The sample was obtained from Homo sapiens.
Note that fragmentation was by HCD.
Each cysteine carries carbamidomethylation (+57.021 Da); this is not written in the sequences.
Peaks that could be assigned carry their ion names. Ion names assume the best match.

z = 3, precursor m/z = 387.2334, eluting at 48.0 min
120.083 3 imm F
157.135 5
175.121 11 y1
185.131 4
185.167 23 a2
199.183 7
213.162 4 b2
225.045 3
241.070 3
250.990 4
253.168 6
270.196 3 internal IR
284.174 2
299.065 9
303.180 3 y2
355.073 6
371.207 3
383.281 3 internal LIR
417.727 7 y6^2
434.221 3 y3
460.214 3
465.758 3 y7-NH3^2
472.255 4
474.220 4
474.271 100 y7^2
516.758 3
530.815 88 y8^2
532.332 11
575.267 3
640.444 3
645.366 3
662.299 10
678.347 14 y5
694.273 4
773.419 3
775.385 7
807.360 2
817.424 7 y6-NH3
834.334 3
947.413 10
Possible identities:
#1 VLIRFPMQR: very strong
Modified residues: none
Molecular formula: C53H90N16O11S
Theoretical neutral mass: 1158.6696 Da
Precursor mass error: +7.6 ppm
Share of listed intensity explained: 69%
Observed mass: 1158.678 Da
Residues whose order the peaks leave open: F5-P6